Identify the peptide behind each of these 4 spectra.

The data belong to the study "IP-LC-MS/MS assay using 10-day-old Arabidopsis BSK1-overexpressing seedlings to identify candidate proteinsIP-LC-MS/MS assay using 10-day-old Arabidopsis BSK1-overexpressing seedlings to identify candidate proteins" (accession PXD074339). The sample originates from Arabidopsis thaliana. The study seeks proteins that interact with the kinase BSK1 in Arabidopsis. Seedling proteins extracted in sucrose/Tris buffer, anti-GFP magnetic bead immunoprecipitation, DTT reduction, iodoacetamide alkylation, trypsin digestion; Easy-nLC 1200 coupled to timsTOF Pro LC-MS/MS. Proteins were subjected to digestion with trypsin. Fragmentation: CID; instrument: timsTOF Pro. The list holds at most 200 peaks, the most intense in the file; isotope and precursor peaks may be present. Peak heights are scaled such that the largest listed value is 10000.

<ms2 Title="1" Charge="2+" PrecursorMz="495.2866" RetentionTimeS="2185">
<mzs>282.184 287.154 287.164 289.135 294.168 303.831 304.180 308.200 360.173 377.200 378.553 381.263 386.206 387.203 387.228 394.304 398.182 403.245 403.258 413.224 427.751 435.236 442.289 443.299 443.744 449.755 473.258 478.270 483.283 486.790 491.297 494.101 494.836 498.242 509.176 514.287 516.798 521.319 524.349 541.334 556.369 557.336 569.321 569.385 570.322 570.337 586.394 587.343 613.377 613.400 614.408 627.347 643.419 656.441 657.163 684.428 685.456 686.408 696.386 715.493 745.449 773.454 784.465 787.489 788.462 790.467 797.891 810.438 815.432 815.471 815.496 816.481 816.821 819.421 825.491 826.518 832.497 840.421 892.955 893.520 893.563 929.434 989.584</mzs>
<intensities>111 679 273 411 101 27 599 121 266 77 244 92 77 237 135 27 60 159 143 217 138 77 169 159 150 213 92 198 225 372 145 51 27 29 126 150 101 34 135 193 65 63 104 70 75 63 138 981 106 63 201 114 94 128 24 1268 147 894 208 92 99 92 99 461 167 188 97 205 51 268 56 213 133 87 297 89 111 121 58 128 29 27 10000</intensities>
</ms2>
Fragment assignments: y3 +AMR (377.20), y5 +PL (587.34), y5(2+) (294.17), y6 +V (686.41), b2 +FR (304.18), b3 +V (403.25), b5 +PL (613.38), b6 +A (684.43), b7 +M (815.47), y2-17 (289.14), y3-17 (360.17), y4-17 (473.26), y7-17 (825.49), b2-17 (287.15), b4-17 (483.28), prec-17(2+) (486.79), prec (989.58), PLA internal (282.18), PLAM internal (413.22), b7+i (816.48)
Top candidate: FRVPLAMR [firm, 99%]
Modified residues: none

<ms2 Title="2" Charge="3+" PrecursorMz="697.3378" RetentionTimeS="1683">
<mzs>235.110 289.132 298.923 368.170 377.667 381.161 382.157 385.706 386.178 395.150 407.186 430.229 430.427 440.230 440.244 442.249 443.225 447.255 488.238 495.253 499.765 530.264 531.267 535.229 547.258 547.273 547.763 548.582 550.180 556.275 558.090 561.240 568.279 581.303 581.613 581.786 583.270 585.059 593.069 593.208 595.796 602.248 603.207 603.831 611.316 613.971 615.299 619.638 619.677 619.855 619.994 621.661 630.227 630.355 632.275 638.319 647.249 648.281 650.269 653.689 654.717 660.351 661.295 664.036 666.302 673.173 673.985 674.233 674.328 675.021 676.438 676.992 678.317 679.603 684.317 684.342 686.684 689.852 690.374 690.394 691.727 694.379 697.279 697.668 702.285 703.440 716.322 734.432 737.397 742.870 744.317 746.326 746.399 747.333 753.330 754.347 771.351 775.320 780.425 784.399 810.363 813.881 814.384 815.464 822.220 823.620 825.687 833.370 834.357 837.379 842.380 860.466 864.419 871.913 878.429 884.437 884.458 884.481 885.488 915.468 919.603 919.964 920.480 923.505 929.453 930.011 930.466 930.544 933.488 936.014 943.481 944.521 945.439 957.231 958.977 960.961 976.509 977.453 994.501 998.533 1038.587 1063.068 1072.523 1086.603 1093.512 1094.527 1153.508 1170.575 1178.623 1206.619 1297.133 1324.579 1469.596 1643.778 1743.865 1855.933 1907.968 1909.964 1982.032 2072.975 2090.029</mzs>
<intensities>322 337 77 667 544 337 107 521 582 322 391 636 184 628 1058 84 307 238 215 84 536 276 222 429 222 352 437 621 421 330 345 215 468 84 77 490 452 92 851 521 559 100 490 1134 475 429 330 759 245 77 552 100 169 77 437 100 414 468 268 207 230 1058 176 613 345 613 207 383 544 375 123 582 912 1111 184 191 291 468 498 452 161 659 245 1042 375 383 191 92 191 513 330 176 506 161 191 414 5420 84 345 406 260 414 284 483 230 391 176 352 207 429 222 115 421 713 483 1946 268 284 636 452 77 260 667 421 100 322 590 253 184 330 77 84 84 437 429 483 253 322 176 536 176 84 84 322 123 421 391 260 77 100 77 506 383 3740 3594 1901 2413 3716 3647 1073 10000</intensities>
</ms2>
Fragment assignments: y3 +HQR (440.23), y5 +ED (684.32), y6 +S (771.35), y6(2+) (386.18), y7 +I (884.44), y9(2+) +NI (556.28), y11(2+) +ED (678.32), y13 +C[Carbamidomethyl]K (1643.78), y14(2+) +V (871.91), y14(3+) (581.61), y15 +I (1855.93), b2 +AY (235.11), b4 +IV (447.26), b7 +C[Carbamidomethyl]KE (864.42), b9 +DN (1093.51), b9(2+) (547.26), b11(2+) +II (660.35), y5-18 (666.30), y6-18 (753.33), y6-17(2+) (377.67), y9-17 (1094.53), y9-18(2+) (547.27), y9-17(2+) (547.76), y13-17(2+) (813.88), y13-17(2+)+i (814.38)
Top candidate: AYIVC[Carbamidomethyl]KEDNIISEDHQR [firm, 99%]
Modified residues: carbamidomethylation on C5

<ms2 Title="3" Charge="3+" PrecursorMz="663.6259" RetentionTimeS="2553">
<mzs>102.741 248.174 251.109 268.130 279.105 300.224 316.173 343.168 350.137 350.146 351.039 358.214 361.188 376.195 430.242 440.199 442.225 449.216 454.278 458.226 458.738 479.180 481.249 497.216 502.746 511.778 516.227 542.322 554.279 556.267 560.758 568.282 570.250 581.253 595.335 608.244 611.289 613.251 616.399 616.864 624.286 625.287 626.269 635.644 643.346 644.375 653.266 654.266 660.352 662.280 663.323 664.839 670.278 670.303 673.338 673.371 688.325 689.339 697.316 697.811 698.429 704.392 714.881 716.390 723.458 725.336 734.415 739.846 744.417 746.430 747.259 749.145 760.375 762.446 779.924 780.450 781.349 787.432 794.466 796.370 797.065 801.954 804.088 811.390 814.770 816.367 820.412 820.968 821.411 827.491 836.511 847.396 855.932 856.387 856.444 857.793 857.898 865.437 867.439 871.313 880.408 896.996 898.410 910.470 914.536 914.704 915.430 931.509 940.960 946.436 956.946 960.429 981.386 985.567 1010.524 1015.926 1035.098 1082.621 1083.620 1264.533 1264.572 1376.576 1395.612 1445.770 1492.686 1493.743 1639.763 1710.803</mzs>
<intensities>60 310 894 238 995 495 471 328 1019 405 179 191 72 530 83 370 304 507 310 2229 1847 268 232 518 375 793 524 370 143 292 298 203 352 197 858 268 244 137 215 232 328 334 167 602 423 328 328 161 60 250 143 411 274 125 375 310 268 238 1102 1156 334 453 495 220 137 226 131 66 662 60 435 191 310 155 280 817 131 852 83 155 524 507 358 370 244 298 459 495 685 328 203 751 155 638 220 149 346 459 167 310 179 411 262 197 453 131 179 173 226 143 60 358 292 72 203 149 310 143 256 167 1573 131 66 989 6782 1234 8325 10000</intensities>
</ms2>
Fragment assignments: y3 +DAR (361.19), y8 (915.43), y8(2+) (458.23), y11 +FSD (1264.57), y12(2+) +E (697.32), y13 +V (1492.69), y14 +F (1639.76), y15 +A (1710.80), b2 +DY (279.11), b3 +A (350.14), b4 +F (497.22), b6 +VE (725.34), y8-17 (898.41), y8-18(2+) (449.22), y11-17(2+) (624.29), y12-17 (1376.58), y14-18(2+) (811.39), y15-17(2+) (847.40), a2 (251.11), FVE internal (376.20), YAFV internal (481.25), y12(2+)+i (697.81)
Top candidate: DYAFVEFSDPRDADDAR [good, 90%]
Modified residues: none

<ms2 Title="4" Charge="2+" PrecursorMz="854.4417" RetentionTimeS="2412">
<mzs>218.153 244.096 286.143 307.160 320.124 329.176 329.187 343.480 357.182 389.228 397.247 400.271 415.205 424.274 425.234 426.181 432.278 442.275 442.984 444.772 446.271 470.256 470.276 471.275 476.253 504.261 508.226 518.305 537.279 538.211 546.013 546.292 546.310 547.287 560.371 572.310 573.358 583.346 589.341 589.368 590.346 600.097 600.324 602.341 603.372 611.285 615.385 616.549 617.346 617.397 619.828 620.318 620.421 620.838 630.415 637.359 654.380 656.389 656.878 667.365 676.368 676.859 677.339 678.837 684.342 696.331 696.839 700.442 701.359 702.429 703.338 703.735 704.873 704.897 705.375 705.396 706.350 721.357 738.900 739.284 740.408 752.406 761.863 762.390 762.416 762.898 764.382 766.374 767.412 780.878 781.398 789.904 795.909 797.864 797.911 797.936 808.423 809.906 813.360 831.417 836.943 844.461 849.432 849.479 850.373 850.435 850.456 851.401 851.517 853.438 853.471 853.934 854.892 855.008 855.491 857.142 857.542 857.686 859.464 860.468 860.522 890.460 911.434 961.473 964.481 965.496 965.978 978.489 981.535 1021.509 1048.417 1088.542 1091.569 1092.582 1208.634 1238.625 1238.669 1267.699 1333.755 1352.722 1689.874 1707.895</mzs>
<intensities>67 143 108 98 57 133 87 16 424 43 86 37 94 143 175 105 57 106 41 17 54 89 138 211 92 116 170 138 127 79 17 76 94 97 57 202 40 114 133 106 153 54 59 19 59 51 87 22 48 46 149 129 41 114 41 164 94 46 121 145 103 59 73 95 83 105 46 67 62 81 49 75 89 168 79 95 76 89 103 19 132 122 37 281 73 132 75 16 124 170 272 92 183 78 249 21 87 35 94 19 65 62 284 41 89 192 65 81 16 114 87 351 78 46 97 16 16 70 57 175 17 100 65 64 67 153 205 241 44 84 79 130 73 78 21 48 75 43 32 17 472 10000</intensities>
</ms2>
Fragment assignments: y2 +AK (218.15), y4 +EV (446.27), y6 +C[Carbamidomethyl]R (762.39), y7 +S (849.43), y8 +E (978.49), y9 +L (1091.57), y9(2+) (546.29), y10 +F (1238.63), y10(2+) (619.83), y11(2+) +L (676.37), y12(2+) +G (704.87), y14(2+) +AD (797.91), b4 (357.18), b5 +L (470.28), b6 +F (617.35), b8 +LE (859.46), b12(2+) (696.33), b14(2+) +VA (781.40), y7-18 (831.42), y9-18(2+) (537.28), y11-18(2+) (667.37), b10-18 (1088.54), a4 (329.19), a5 (442.28), a6 (589.34), prec (1707.90), b12(2+)+i (696.84), y12(2+)+i (705.38), y7+i (850.44)
Top candidate: LADGLFLESC[Carbamidomethyl]REVAK [good, 90%]
Modified residues: carbamidomethylation on C10